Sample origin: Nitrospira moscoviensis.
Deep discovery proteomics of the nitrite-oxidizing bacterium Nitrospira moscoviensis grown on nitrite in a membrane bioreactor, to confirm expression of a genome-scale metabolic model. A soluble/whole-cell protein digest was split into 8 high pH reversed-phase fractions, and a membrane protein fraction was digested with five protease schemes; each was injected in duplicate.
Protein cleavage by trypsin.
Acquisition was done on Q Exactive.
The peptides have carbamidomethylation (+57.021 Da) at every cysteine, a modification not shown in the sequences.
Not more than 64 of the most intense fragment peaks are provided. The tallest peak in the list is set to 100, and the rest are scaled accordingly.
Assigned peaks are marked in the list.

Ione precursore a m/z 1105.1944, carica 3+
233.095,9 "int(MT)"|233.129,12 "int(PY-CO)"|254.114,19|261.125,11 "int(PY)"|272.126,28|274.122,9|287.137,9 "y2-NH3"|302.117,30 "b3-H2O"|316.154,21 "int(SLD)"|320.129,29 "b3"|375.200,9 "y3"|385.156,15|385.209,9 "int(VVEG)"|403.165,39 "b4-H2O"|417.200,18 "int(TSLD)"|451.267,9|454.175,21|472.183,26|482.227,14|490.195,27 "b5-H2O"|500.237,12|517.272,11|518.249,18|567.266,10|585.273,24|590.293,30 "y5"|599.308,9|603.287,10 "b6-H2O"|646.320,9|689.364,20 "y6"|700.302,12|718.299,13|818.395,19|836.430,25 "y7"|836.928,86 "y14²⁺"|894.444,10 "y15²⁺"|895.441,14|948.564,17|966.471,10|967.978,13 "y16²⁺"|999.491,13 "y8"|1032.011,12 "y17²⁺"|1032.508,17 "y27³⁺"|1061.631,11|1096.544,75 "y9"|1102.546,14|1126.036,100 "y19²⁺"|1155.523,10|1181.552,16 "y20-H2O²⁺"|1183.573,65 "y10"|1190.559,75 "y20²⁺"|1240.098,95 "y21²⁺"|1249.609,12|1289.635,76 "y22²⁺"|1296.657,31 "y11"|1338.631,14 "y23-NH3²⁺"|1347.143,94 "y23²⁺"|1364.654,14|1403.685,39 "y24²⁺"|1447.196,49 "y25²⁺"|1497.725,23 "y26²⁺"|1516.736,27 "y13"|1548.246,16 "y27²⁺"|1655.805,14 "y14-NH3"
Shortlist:
* SMTTSLDVVEGMQFDRGYISPYFVTNAER 0.99
Modifications: none | Elemental formula: C145H221N37O48S2 | Error: +5.5 ppm | Intensity explained: 77% | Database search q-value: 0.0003 | Protein: Chaperonin GroEL (groEL, A0A0K2G9S5) | Taxon: Nitrospira moscoviensis | Precursor neutral mass: 3312.561 Da | Residues the ladder does not order: S1-M2, G11-M12, G17-Y18, T25-N26, A27-R29